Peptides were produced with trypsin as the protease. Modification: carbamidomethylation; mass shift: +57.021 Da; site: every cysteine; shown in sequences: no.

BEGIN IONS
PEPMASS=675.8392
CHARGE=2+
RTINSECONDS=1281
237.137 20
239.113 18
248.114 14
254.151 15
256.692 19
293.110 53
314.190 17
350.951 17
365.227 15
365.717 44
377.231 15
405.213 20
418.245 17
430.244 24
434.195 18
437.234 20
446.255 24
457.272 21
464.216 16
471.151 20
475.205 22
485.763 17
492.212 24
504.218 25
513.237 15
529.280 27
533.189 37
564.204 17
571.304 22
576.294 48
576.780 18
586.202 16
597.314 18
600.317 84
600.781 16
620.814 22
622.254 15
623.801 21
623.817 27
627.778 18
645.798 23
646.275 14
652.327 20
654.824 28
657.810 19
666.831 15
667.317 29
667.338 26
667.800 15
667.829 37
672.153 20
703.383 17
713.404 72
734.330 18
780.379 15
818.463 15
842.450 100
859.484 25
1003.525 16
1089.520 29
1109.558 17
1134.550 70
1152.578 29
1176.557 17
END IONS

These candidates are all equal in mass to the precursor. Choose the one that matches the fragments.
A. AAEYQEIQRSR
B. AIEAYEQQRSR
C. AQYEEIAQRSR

(C)
Matched b and y ions per candidate: 3 for A, 3 for B and 9 for C.

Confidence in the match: almost certain
Ions assigned: {"y7-NH3": 842.450, "y5-NH3": 600.317, "y6-NH3": 713.404, "y9-NH3": 1134.550, "int(YE)": 293.110, "y9++": 576.294, "y6++": 365.717, "b9": 1089.520, "y4-NH3": 529.280, "parent-NH3++": 667.338, "y7": 859.484, "b4": 492.212, "y7++": 430.244, "b6": 734.330, "y3": 418.245, "y8-H2O++": 485.763, "b10": 1176.557, "parent-H2O++": 666.831}